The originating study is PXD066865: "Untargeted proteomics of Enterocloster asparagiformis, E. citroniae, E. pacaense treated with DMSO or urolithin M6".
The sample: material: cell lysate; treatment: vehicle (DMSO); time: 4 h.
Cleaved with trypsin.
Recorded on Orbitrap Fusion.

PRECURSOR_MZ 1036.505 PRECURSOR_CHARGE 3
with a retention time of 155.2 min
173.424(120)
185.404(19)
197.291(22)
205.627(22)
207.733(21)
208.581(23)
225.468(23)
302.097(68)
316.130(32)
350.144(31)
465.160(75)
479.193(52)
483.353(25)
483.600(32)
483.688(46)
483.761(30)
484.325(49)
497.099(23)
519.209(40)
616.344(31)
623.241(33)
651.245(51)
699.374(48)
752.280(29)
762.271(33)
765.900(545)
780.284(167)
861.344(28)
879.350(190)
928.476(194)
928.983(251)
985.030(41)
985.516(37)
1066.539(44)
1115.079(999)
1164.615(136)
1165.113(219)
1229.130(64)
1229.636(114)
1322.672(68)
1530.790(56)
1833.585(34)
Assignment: N[+0.9840]GEYWEVPYLPIDPSDIGREYEPIVR (90%)
Elemental formula: C143H207N33O45; Calculated monoisotopic mass: 3106.4924 Da; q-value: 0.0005
Matched peaks:
302.097 b3
316.130 internal WE
465.160 b4
479.193 internal EYW
484.325 y4
519.209 internal EYEP
616.344 y10++
651.245 b5
699.374 internal PYLPID
762.271 b6-H2O
765.900 y13++
780.284 b6
861.344 b7-H2O
879.350 b7
928.476 y16++
928.983 y16++ iso1
985.030 y17++
1066.539 y18++
1115.079 y19++
1164.615 y20++
1165.113 y20++ iso1
1229.130 y21++
1229.636 y21++ iso1
1530.790 y13